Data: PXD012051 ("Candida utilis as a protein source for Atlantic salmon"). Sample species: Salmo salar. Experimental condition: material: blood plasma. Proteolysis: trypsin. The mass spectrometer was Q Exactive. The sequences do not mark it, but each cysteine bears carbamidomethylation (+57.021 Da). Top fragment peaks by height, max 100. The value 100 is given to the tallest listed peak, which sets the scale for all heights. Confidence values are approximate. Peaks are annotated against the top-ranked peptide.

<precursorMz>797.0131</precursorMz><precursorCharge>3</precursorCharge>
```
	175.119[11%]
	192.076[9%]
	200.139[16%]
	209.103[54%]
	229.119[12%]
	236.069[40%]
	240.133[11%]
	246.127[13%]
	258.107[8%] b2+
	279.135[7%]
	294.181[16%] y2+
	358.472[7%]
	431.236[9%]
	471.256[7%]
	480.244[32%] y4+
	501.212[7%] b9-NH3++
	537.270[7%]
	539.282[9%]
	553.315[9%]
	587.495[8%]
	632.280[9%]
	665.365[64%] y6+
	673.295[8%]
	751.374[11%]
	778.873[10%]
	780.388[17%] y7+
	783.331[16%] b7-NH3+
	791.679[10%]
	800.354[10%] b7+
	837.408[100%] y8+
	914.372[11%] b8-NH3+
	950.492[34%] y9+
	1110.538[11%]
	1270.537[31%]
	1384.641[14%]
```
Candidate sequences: {"QEEKGPMMSCTCLGN[+0.9840]GKGEFK": "85%", "other": "15%"}
Mass error: -1.8 ppm; Backbone bonds with an ion: 8 of 20; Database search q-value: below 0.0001; Order not shown by the fragments: Q1-E2, E3-M7, M8-C12, G16-K17, G18-E19, F20-K21